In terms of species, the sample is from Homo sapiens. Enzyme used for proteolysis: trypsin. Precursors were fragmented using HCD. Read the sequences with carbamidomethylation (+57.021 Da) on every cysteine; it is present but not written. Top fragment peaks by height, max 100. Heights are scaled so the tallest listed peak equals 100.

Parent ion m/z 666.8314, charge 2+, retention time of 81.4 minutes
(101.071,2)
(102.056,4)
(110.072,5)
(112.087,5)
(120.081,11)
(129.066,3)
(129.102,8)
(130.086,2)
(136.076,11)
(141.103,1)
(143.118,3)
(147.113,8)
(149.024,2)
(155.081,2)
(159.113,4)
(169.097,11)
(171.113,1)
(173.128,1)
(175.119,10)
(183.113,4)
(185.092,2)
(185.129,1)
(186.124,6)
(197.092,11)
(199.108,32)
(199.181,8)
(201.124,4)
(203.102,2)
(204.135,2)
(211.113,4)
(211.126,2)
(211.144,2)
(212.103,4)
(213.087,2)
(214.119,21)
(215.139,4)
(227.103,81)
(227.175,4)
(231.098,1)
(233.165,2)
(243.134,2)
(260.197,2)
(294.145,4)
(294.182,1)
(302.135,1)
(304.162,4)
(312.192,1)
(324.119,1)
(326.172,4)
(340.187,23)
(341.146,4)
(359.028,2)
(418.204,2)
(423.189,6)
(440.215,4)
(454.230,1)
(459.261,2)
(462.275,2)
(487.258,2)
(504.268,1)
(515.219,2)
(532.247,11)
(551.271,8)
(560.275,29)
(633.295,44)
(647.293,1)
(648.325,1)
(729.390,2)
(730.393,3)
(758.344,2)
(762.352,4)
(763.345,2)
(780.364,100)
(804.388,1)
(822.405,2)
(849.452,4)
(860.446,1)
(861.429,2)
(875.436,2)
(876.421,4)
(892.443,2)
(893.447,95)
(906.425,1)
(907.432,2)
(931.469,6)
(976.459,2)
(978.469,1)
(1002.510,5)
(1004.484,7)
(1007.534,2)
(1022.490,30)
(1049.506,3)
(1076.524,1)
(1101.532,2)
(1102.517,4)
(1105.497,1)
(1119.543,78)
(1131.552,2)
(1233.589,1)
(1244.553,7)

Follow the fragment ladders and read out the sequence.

With a charge of 2+, the precursor at m/z 666.8314 amounts to 1331.648 Da as a neutral molecule.

The y ladder begins at 19.018 (water plus a proton) and is read from the C-terminus:
y1 175.119: +156.101 = R
y2 304.162: +129.043 = a mass that would fit E
y3 418.204: +114.042 = N
y4 532.247: +114.043 = N
y5 633.295: +101.048 = T
y6 780.364: +147.069 = F
y7 893.447: +113.083 = L/I
y8 1022.490: +129.043 = E
y9 1119.543: +97.053 = P
y10 1233.589: +114.046 = N
Whole peptide (MH+) minus the last y ion: 99.07 = V

We read the b series from the N-terminus, starting from a proton (1.007):
b2 214.119: +213.112 = a gap that could be G + R, or N + V
b4 440.215: +226.096 = a gap that could be E + P

Reading, N- to C-terminus: VNPELFTNN{129.043}R (unresolved stretches are given as masses). Leu and Ile weigh the same, so both are written L.

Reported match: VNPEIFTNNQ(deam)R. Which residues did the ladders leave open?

Gap 129.043 -> Q(deam) (129.043)
Calculated mass 1331.647 Da; observed 1331.648 Da.

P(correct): 0.98
Fragment matches: 102.056 [E immonium], 112.087 [R-17 immonium], 120.081 [F immonium], 175.119 [y1], 186.124 [a2], 197.092 [b2-17], 199.108 [PE-28 internal], 212.103 [NP internal], 214.119 [b2], 215.139 [EI-28 internal], 227.103 [PE internal], 243.134 [EI internal], 294.145 [b3-17], 304.162 [y2], 340.187 [PEI internal], 341.146 [NPE internal], 418.204 [y3], 423.189 [b4-17], 440.215 [b4], 454.230 [NPEI internal], 487.258 [PEIF internal], 515.219 [y4-17], 532.247 [y4], 551.271 [y9-18^2+], 560.275 [y9^2+], 633.295 [y5], 762.352 [y6-18], 780.364 [y6], 875.436 [y7-18], 876.421 [y7-17], 893.447 [y7], 1004.484 [y8-18], 1022.490 [y8], 1101.532 [y9-18], 1102.517 [y9-17], 1119.543 [y9], 1233.589 [y10]